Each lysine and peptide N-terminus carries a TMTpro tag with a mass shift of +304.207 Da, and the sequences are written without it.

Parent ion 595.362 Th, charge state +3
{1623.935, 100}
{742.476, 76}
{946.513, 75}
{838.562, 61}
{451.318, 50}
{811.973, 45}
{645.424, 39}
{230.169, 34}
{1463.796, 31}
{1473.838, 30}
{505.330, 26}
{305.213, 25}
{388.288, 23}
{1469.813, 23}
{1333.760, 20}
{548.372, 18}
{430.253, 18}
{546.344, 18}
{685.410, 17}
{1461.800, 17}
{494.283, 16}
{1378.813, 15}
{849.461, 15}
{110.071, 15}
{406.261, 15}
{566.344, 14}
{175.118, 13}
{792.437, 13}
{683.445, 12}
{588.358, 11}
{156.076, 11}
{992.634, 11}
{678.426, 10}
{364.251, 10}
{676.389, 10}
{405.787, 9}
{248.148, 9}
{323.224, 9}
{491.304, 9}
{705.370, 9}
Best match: TKPGPEDK - 99%
Modifications: only the fixed ones
Molecular formula: C61[13C]21H137N13[15N]6O23
Theoretical neutral mass: 1783.0661 Da
Explained intensity: 32%
Bonds covered: 6 of 7
Protein match: Folate receptor beta (Folr2, Q05685)
Protein's organism: Mus musculus
Stretches of unproven order: P5-E6
Annotated peaks:
305.21  cleaved tag
406.26  b1
451.32  y1
566.34  y2
792.44  y4
838.56  b2
849.46  y5
946.51  y6
992.63  b4
1333.76  b7
1378.81  y7

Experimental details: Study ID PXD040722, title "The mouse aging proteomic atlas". This sample is of Mus musculus origin. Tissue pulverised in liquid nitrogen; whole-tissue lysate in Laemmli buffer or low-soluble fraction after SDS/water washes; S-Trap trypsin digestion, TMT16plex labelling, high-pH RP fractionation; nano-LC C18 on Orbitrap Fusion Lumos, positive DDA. The sample: strain: C57BL/6J; genotype: wild type; mixed in run: ages 6, 15, 24 and 30 months. The proteins underwent trypsin digestion. Instrument of acquisition: Orbitrap Fusion Lumos.